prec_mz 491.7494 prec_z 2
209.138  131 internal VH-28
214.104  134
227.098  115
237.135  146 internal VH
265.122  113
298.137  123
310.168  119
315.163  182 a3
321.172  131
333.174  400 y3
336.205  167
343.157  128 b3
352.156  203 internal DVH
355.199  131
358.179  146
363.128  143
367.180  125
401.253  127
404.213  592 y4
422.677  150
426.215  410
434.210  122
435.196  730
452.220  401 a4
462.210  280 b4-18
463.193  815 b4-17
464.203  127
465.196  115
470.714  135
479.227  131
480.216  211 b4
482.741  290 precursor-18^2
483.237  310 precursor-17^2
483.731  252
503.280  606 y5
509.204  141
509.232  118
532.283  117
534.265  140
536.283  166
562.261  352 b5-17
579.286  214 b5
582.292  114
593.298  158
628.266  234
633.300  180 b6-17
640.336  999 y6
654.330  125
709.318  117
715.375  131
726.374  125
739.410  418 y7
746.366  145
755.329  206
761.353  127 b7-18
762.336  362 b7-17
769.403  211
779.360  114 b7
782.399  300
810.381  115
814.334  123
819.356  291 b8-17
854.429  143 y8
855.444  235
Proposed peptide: QDVHVAEGK, very high, 99%
Modifications: none
Error: -3.8 ppm
Backbone bonds with an ion: 7 of 8
Protein's organism: Homo sapiens
Observed mass: 981.484 Da
Termini: one end was not made by the enzyme

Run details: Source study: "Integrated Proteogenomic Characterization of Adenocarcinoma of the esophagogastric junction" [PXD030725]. The sample originates from Homo sapiens. Sample conditions: material: esophagogastric junction tissue. Proteins were subjected to digestion with trypsin. The mass spectrometer used for acquisition was autoflex.